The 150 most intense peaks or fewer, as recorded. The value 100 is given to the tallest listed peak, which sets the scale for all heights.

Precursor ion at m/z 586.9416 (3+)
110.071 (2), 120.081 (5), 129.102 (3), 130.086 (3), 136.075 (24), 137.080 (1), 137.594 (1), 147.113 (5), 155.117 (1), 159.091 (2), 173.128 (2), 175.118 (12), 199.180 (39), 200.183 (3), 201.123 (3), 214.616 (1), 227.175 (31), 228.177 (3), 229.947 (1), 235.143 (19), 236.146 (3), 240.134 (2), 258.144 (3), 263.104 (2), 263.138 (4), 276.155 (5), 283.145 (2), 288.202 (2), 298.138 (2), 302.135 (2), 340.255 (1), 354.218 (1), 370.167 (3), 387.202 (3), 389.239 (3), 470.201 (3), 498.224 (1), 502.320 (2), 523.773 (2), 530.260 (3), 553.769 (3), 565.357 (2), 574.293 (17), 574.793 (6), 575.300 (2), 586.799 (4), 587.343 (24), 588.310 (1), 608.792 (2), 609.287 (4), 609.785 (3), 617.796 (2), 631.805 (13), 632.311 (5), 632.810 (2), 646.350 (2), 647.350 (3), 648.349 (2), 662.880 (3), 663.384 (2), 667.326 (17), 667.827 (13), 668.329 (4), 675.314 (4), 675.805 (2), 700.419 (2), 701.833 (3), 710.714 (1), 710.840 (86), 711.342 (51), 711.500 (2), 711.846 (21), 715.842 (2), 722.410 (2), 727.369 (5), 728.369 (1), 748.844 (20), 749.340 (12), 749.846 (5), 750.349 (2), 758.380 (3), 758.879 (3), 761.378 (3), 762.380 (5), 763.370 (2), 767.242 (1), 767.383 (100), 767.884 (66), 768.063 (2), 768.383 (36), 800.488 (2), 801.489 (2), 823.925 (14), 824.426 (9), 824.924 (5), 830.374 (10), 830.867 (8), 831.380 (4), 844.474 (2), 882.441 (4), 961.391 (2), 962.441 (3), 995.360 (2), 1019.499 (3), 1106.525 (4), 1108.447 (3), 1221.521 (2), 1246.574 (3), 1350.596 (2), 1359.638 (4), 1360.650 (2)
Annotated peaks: 147.11 -> y(1) +K, 276.16 -> y(2) +E, 389.24 -> y(3) +L, 502.32 -> y(4) +L, 722.41 -> y(6) +GY, 882.44 -> y(7) +C[Carbamidomethyl], 1019.50 -> y(8) +H, 1106.53 -> y(9) +S, 553.77 -> y(9)++, 617.80 -> y(10)++ +Q, 675.31 -> y(11)++ +D, 748.84 -> y(12)++ +F, 830.37 -> y(13)++ +Y, 263.14 -> b(2) +VY, 129.10 -> y(1)-H2O, 130.09 -> y(1)-NH3, 258.14 -> y(2)-H2O, 608.79 -> y(10)-H2O++, 609.29 -> y(10)-NH3++, 235.14 -> a(2), 110.07 -> Imm-H, 120.08 -> Imm-F, 136.08 -> Imm-Y, 137.08 -> Imm-Y isotope, 236.15 -> a(2) isotope, 609.79 -> y(10)-NH3++ isotope, 749.34 -> y(12)++ isotope, 749.85 -> y(12)++ 2nd isotope, 750.35 -> y(12)++ 3rd isotope
Matches:
  VYFDQSHC[Carbamidomethyl]GYLLEK (99%)
PTMs: carbamidomethylation on C8 | Molecular formula: C80H115N19O24S | Intensity explained: 18% | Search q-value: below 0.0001 | From protein: Cell division cycle and apoptosis regulator protein 1 (CCAR1, Q8IX12) | Measured neutral mass: 1757.803 Da

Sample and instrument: The sample material stems from Homo sapiens. Experimental condition: material: colon biopsy tissue; clinical group: severe ulcerative colitis; treatment: none (no infliximab history). Proteins were digested with trypsin. Instrument: Orbitrap Exploris 480 (fragmentation by HCD).